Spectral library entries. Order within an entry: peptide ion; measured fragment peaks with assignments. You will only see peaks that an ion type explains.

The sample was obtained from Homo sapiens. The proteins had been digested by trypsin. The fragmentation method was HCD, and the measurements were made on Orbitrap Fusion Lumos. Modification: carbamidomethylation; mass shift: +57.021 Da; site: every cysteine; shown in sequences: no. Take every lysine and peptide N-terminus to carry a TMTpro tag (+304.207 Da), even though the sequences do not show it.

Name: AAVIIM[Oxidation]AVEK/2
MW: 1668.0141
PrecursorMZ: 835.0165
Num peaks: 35
305.214 9 whole tag
348.256 6 a1
376.252 17 b1
419.293 2 a2
447.289 25 b2
451.320 23 y1
518.362 8 a3
546.357 40 b3
562.352 3 y2-H2O
580.362 21 y2
631.447 6 a4
659.441 39 b4
679.430 11 y3
744.530 10 a5
750.468 15 y4
772.525 25 b5
803.015 100 precursor-CH4SO²⁺
826.008 3 precursor-H2O²⁺
855.562 7 b6-CH4SO
897.503 9 y5
919.560 8 b6
926.598 6 b7-CH4SO
946.588 16 y6-CH4SO
990.598 7 b7
1010.587 7 y6
1025.666 6 b8-CH4SO
1059.672 11 y7-CH4SO
1089.665 5 b8
1123.671 6 y7
1154.710 5 b9-CH4SO
1158.740 6 y8-CH4SO
1218.710 4 b9
1222.742 2 y8
1229.778 7 y9-CH4SO
1293.775 5 y9
Match confidence: 0.99